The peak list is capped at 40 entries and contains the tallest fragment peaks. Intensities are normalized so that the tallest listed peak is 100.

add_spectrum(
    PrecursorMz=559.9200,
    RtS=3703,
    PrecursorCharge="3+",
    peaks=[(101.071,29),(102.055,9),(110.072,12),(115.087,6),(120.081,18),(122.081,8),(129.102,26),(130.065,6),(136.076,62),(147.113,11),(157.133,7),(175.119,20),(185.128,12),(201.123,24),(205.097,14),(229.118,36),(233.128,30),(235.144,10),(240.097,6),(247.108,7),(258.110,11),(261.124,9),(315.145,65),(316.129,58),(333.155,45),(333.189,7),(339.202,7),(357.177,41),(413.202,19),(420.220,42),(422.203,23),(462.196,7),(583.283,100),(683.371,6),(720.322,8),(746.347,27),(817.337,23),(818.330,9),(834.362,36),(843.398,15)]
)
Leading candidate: KFEEEGNPYYSSAR isolated at M+1, 0.85
Theoretical neutral mass: 1675.7478 Da; Bonds covered: 7 of 13; From protein: Methylcrotonoyl-CoA carboxylase beta chain, mitochondrial (MCCC2, Q9HCC0); Residues: 512-525; Measured neutral mass: 1676.738 Da (M+1 peak); Stretches of unproven order: K1-G6, S12-A13
Annotated peaks: Imm-E at 102.055, Imm-F at 120.081, Imm-Y at 136.076, y1 at 175.119, internal-PY-CO at 233.128, internal-PY at 261.124, y3 at 333.189, y7-H2O^2 at 413.202, y4 at 420.220, y7^2 at 422.203, y5 at 583.283, b6 at 720.322, y6 at 746.347, b7-NH3 at 817.337, b7 at 834.362, y7 at 843.398

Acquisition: The sample was prepared from Homo sapiens. Sample conditions: material: prostate tissue, formalin-fixed paraffin-embedded; method: Super-SILAC spike-in standard, SAX fractionation, Q Exactive; extract: whole cell protein extract, FASP digest. Proteolytic enzyme: trypsin. MS2 fragmentation method: HCD.